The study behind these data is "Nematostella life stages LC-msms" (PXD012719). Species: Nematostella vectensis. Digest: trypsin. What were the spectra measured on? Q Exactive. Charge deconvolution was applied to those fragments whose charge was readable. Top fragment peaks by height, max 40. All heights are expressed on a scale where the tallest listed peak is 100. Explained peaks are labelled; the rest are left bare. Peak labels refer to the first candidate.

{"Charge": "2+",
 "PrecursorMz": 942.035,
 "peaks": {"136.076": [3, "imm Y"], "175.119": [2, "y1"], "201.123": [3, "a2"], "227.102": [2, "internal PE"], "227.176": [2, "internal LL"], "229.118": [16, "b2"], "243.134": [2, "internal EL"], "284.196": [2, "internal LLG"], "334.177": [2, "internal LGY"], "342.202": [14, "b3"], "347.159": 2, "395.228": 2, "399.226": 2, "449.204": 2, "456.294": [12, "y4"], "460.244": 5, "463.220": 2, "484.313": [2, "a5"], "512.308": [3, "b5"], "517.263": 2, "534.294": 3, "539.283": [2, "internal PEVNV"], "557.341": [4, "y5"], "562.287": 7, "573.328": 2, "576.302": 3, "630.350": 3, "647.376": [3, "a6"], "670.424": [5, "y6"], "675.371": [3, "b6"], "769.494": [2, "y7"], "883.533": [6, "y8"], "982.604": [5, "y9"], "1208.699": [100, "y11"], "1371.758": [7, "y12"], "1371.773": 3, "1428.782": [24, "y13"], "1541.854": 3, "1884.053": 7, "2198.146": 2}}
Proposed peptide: VELLGYPEVNVLTPALR (0.99)
PTMs: none
Elemental formula: C87H143N21O25
Calculated mass: 1882.0564 Da
Share of listed intensity explained: 82%
Source protein: Importin subunit alpha (NEMVEDRAFT_v1g195115, A7T055)
Residues: 289-305
Taxon: Nematostella vectensis
Residues whose order the peaks leave open: V1-E2, P7-E8, P14-L16